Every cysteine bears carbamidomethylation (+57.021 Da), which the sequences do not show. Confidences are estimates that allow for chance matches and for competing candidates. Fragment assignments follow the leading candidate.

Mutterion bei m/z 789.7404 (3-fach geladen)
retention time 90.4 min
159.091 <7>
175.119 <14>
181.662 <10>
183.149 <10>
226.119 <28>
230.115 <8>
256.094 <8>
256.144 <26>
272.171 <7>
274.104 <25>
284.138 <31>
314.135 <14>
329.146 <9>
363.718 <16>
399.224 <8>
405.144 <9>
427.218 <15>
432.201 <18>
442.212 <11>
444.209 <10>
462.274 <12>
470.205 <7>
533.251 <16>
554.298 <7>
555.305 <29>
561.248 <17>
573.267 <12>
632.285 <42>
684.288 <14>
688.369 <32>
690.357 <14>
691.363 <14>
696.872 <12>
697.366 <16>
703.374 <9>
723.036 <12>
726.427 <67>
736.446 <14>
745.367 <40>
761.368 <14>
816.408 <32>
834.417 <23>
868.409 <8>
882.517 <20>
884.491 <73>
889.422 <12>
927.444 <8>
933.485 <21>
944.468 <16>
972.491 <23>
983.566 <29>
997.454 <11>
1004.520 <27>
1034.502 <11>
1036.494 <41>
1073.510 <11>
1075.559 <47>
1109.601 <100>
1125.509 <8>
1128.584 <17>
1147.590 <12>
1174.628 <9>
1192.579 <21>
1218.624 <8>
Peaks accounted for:
mz,ion
726.427,y7
983.566,y10
882.517,y9
363.718,y7^2
175.119,y1
573.267,b5
230.115,b2
927.444,b8
159.091,Imm-W
Sequence: TQQNTPAWQESITGVPAAQAIR
Certainty: fairly high
Modified residues: none
Elemental formula: C102H163N31O34
Monoisotopic mass: 2366.1979 Da
Precursor error: +0.6 ppm
Intensity explained: 14%
Cleavages seen: 7 of 21
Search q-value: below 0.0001
Order not shown by the fragments: T1-Q2, Q3-T5, P6-W8, Q9-I12, G14-V15, P16-I21
Likely co-fragmented peptide: TDPIPVDQEDLAEQAIAECPR (3+, m/z 789.71): y2 272.171, b3 314.135, b4 427.218, y3 432.201, y4 561.248, y5 632.285, y6 745.367, y7 816.408, y8 944.468, y9 1073.510

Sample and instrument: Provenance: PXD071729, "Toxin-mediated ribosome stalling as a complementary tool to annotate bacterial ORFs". The sample derives from Mycobacterium tuberculosis H37Rv. The digestion used trypsin. Measured on Orbitrap Eclipse.